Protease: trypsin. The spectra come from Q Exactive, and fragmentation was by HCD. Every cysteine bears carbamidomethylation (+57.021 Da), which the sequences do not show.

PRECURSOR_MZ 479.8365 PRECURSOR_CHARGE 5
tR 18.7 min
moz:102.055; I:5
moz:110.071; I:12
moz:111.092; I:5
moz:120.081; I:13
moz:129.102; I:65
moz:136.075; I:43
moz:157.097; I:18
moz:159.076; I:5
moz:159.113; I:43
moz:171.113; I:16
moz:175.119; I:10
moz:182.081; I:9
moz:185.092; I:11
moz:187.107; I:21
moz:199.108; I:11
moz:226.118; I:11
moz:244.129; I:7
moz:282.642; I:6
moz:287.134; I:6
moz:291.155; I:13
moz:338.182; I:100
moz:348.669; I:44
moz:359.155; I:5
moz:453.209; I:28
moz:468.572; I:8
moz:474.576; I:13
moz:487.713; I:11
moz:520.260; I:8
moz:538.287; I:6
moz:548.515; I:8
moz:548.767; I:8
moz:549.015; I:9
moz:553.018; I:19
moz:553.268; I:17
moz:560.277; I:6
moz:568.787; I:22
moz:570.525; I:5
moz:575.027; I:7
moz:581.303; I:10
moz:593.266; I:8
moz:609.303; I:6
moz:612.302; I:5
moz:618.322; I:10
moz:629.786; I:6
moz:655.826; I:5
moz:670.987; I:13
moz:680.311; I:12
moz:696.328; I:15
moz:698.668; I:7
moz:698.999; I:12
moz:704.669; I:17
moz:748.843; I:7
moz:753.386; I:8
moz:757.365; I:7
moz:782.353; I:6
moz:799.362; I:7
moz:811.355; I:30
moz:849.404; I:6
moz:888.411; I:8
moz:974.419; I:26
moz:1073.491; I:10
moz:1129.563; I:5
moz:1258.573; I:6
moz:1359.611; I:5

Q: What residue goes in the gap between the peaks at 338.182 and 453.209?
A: A residue mass of 115.027, that of aspartate (D), matches the observed gap of 115.027.

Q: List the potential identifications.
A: VSPTGEKVTHTGQVYDDKDYR
Posterior probability: 99%

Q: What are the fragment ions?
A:
- Imm-E, 102.055
- Imm-H, 110.071
- Imm-Y, 136.075
- int SP-CO, 157.097
- int TG, 159.076
- a2, 159.113
- int PT-CO, 171.113
- y1, 175.119
- int SP, 185.092
- b2, 187.107
- int PT, 199.108
- int DK, 244.129
- y4-NH3²⁺, 282.642
- int TGQ, 287.134
- y4²⁺, 291.155
- y2, 338.182
- y5²⁺, 348.669
- int DDK, 359.155
- y3, 453.209
- y7²⁺, 487.713
- y4, 581.303
- y10²⁺, 629.786
- y17³⁺, 670.987
- y11²⁺, 680.311
- y5, 696.328
- y18³⁺, 704.669
- y12²⁺, 748.843
- y13²⁺, 799.362
- y6, 811.355
- y7, 974.419
- y8, 1073.491
- y10, 1258.573
- y11, 1359.611